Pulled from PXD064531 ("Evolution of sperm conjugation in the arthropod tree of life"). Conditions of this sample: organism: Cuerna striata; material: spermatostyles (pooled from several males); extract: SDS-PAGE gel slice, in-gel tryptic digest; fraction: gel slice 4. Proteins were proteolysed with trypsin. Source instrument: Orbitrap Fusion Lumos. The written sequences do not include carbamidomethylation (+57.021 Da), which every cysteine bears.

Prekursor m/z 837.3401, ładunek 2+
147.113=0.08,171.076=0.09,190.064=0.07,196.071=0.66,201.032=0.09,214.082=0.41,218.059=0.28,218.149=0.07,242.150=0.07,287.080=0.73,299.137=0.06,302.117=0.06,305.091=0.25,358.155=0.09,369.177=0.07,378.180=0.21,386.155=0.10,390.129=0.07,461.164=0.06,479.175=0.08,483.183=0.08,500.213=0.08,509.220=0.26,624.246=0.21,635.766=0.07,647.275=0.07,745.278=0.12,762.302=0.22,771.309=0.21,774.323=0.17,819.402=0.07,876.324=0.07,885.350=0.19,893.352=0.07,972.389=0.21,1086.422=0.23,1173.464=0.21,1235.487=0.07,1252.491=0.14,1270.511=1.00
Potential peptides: {"GCSVPSNSNFDMCAK": 0.99}
Share of listed intensity explained: 59%; Bonds covered: 13 of 14; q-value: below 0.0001; Source protein: Uncharacterized protein (g.24500, A0A1B6FV14); Position in protein: 147-161
Interpreted peaks: 147.11 (y1+), 190.06 (a2+), 218.06 (b2+), 218.15 (y2+), 287.08 (b3-H2O+), 305.09 (b3+), 378.18 (y3+), 509.22 (y4+), 624.25 (y5+), 635.77 (y11++), 647.28 (internal PSNSNF), 771.31 (y6+), 885.35 (y7+), 972.39 (y8+), 1086.42 (y9+), 1173.46 (y10+), 1270.51 (y11+)